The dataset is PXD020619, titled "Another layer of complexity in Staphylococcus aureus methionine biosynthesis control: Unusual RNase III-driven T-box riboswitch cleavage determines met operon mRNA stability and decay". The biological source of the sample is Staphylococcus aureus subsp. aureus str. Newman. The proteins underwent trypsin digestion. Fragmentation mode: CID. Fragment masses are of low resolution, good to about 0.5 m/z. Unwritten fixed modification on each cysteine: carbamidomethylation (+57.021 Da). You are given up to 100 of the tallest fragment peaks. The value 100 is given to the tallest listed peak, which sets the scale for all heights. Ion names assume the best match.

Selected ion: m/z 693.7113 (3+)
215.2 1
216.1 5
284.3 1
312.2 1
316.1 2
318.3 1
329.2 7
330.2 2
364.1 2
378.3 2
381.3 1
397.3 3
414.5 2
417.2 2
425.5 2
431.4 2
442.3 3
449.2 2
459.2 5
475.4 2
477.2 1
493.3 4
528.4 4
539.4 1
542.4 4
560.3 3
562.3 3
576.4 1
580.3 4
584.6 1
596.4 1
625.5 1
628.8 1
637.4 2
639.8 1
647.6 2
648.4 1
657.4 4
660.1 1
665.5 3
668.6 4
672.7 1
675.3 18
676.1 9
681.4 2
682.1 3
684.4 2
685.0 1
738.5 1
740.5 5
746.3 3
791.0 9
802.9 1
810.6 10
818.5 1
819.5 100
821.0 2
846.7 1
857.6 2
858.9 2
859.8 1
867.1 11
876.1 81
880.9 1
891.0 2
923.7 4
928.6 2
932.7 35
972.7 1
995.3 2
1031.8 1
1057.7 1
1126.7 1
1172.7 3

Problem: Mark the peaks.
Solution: 740.5 y13^2 | 791.0 y14^2 +T | 819.5 y15^2 +G | 876.1 y16^2 +I | 932.7 y17^2 +I | 216.1 b2 +TN | 329.2 b3 +I | 442.3 b4 +I | 528.4 b10^2 | 560.3 y10-H2O^2 | 810.6 y15-H2O^2 | 867.1 y16-H2O^2

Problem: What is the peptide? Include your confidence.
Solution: TNIIGTENVLQSAIHQNVK 99%